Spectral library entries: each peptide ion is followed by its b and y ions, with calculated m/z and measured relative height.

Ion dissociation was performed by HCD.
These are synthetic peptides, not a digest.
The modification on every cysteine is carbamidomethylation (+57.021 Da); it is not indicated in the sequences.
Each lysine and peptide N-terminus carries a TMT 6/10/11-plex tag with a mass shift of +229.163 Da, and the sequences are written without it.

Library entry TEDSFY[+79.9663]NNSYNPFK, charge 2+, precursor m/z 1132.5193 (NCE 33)
mz=331.218 int=12 b1
mz=376.276 int=48 y1
mz=460.260 int=18 b2
mz=523.344 int=5 y2
mz=575.287 int=80 b3
mz=620.397 int=100 y3
mz=662.319 int=13 b4
mz=734.440 int=31 y4
mz=809.388 int=14 b5
mz=897.503 int=10 y5
mz=984.535 int=12 y6
mz=1098.578 int=6 y7
mz=1166.460 int=8 b7
mz=1212.621 int=8 y8
mz=1280.503 int=7 b8
mz=1367.535 int=3 b9
mz=1455.651 int=3 y9
mz=1530.599 int=4 b10
mz=1644.642 int=19 b11
mz=1689.751 int=12 y11

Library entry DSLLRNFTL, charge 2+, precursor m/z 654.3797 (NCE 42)
mz=132.102 int=6 y1
mz=233.150 int=20 y2
mz=345.197 int=43 b1
mz=407.753 int=36 b5 2+
mz=432.229 int=36 b2
mz=464.774 int=19 b6 2+
mz=538.309 int=9 b7 2+
mz=545.313 int=100 b3
mz=588.832 int=11 b8 2+
mz=650.362 int=8 y5
mz=658.397 int=49 b4
mz=763.446 int=7 y6
mz=814.498 int=4 b5
mz=876.530 int=5 y7
mz=928.541 int=1 b6
mz=963.562 int=46 y8

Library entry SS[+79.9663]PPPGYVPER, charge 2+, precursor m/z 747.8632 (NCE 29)
mz=175.119 int=12 y1
mz=317.202 int=8 b1
mz=401.214 int=10 y3
mz=457.740 int=1 y8 2+
mz=484.201 int=40 b2
mz=500.283 int=2 y4
mz=506.267 int=1 y9 2+
mz=663.346 int=1 y5
mz=720.367 int=1 y6
mz=817.420 int=4 y7
mz=914.473 int=5 y8
mz=1011.526 int=100 y9
mz=1094.512 int=3 b8
mz=1320.607 int=1 b10

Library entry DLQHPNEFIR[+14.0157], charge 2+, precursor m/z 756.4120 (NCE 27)
mz=345.197 int=54 b1
mz=449.287 int=24 y3
mz=458.281 int=32 b2
mz=532.272 int=13 b7 2+
mz=584.317 int=14 y9 2+
mz=586.340 int=82 b3
mz=605.806 int=48 b8 2+
mz=662.348 int=35 b9 2+
mz=723.399 int=100 b4
mz=789.425 int=94 y6
mz=926.484 int=51 y7
mz=1054.543 int=24 y8
mz=1063.537 int=16 b7
mz=1167.627 int=23 y9
mz=1323.689 int=35 b9